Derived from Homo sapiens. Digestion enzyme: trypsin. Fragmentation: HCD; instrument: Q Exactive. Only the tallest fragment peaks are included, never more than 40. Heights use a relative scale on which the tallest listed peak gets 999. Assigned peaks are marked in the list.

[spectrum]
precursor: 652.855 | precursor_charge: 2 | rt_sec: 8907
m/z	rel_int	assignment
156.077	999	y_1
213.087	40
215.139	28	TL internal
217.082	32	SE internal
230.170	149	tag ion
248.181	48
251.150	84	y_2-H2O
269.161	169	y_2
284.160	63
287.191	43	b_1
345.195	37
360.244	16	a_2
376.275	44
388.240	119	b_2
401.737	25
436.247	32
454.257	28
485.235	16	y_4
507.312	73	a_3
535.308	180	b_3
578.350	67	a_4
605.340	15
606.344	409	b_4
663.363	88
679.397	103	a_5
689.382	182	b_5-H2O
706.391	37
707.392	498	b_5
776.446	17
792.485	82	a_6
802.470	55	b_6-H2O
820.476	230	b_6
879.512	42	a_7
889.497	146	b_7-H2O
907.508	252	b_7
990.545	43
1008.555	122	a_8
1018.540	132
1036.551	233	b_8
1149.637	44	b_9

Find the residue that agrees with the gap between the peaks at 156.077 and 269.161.
Between the peaks lies a gap of 113.084, matching leucine or isoleucine (L/I), for which the residue mass is 113.084.

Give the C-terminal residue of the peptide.
Histidine, written H.

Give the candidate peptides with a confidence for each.
(tmt)-GTFATLSELH
Confidence: 0.99

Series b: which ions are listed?
b1, b2, b3, b4, b5, b6, b7, b8 and b9.

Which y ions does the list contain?
y1, y2 and y4.

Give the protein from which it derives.
Hemoglobin subunit beta (HBB, P68871), residues 84 to 93.